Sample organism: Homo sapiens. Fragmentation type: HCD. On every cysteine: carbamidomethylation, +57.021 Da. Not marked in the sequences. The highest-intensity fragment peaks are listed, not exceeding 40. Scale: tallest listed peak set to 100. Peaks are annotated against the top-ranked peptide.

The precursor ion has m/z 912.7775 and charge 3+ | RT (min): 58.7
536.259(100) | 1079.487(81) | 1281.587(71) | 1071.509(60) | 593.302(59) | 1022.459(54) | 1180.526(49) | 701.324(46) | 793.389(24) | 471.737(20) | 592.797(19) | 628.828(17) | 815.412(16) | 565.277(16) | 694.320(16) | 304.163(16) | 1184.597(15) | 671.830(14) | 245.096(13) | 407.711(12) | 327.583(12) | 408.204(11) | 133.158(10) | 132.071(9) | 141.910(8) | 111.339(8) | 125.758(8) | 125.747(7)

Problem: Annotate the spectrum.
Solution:
mz,ion
304.163,y2
565.277,y4
694.320,y5
793.389,y6
1022.459,y9
1079.487,y10
1180.526,y11
1281.587,y12
245.096,b2
701.324,b6
1071.509,b9
1184.597,b10

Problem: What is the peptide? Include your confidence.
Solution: PM(ox)LDLDIQELASLTTGGGDVENFER 99%